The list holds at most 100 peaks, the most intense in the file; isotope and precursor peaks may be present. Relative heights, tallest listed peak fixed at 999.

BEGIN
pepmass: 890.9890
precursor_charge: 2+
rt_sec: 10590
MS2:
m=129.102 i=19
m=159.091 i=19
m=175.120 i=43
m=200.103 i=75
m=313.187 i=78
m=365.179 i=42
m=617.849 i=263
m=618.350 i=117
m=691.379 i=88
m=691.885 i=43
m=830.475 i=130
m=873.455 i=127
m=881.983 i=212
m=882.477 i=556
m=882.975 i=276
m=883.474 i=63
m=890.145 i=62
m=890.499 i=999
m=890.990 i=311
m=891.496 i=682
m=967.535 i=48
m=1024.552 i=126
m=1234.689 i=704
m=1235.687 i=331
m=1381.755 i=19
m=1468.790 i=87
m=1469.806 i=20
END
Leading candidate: QALSFPLGHGALELATR
Conf.: confident
Mods: none
Precursor neutral mass: 1779.963 Da
Residues whose order the peaks leave open: Q1-A2, P6-L7, G10-T16
Fragment annotation: 175.120 is y1; 200.103 is b2; 313.187 is b3; 617.849 is y12^2; 618.350 is y12^2+i; 691.379 is y13^2; 691.885 is y13^2+i; 830.475 is y8; 881.983 is prec-H2O^2; 882.477 is prec-NH3^2; 882.975 is prec-NH3^2+i; 883.474 is prec-NH3^2+2i; 890.990 is prec^2; 967.535 is y9; 1024.552 is y10; 1234.689 is y12; 1235.687 is y12+i; 1381.755 is y13; 1468.790 is y14; 1469.806 is y14+i

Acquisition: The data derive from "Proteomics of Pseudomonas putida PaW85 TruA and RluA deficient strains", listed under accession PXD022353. Sampled organism(s): Pseudomonas putida KT2440. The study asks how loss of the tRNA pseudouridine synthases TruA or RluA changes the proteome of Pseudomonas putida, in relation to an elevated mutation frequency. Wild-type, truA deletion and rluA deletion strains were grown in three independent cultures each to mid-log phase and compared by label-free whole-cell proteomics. Recorded for this sample: strain: PaW85 (KT2440 isogenic); material: whole cells; genotype: rluA deletion; medium: M9 glucose + casamino acids; time: mid-log phase. The protease used was trypsin. Spectra from LTQ Orbitrap XL.